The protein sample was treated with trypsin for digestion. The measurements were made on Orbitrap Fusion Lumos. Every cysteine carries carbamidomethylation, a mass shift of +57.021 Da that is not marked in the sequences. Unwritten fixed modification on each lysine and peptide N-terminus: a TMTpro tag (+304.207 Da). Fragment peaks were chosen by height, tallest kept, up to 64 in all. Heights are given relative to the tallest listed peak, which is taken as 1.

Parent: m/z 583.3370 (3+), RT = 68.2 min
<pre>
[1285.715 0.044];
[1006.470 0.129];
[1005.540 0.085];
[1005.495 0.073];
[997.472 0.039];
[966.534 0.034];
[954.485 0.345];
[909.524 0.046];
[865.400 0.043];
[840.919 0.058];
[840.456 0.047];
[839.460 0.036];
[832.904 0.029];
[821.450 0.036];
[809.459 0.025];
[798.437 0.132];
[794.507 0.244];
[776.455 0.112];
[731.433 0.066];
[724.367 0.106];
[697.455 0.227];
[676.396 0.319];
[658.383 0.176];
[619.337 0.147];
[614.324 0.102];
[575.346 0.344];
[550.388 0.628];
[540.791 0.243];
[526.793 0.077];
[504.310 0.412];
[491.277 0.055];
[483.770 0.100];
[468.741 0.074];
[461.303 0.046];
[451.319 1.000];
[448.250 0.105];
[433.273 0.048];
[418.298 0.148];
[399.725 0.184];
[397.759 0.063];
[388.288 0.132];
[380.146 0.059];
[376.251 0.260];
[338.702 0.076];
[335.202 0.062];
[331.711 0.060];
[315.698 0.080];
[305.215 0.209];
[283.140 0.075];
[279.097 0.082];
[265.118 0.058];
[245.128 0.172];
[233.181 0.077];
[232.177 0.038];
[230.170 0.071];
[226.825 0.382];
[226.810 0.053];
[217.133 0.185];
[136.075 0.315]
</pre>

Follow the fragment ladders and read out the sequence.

The precursor at m/z 583.3370, charge 3+, has a neutral mass of 1746.989 Da.

Reading the y ions from the C-terminus, with water plus a proton (19.018) as the start:
y1 451.319: +432.301 = K(+304.21)
y2 550.388: +99.069 = V
y3 697.455: +147.067 = F
y4 794.507: +97.052 = P
How far from the last y ion to MH+? 953.49 = a gap that this step does not resolve

b series | from N-terminus | start H+ (1.007):
b1 376.251: +375.244 = A with the terminal +304.21
b2 504.310: +128.059 = Q
b3 575.346: +71.036 = A
b4 676.396: +101.050 = T
b5 839.460: +163.064 = Y
b6 954.485: +115.025 = D

Match = AQATYDPFVK, mass (calc.) = 1746.980 Da.

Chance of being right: 0.90
Interpreted peaks: y(1) 451.32, y(2) 550.39, y(3) 697.46, y(4) 794.51, y(4)²⁺ 397.76, b(1) 376.25, b(2) 504.31, b(3) 575.35, b(4) 676.40, b(5) 839.46, b(6) 954.49, b(4)-H2O 658.38, b(5)-H2O 821.45, int PF-CO 217.13, int PF 245.13, int TY 265.12, int YD 279.10, int TYD 380.15, immonium Y 136.08, intact tag 305.22